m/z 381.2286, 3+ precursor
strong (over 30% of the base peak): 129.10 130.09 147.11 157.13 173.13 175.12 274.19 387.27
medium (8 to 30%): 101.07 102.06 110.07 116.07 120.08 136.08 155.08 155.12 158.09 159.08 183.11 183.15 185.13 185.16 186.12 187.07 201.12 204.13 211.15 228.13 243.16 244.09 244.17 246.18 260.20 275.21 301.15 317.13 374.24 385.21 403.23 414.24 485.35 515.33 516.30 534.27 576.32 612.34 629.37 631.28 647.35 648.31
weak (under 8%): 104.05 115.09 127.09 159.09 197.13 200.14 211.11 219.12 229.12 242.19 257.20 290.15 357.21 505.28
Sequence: GKDLVNGALVR (prob. 0.99)
Modifications: none
Calculated monoisotopic mass: 1140.6615 Da
Share of listed intensity explained: 22%
Bonds covered: 8 of 10
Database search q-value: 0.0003
Source protein: Developmental regulator flbA (NCU08319, V5IQ27)
Residues: 556-566
Neutral mass: 1140.664 Da
Fragment matches:
- y1-NH3, 158.09
- y1, 175.12
- b2, 186.12
- y2, 274.19
- b3, 301.15
- int(KDL), 357.21
- y3, 387.27
- b4, 414.24
- y5, 515.33
- y6-NH3, 612.34
- y6, 629.37

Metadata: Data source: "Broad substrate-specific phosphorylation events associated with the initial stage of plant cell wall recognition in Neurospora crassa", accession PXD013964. The sample was taken from Neurospora crassa. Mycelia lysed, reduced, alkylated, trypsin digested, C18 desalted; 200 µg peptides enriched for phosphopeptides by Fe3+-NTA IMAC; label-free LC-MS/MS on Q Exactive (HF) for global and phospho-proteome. The sample: strain: FGSC 2489; genotype: wild type; medium: Vogel's salts, pre-grown on 2% sucrose; treatment: D-galacturonic acid + L-rhamnose; dose: 1 mM each; time: 2 minute. Proteins were proteolysed with trypsin.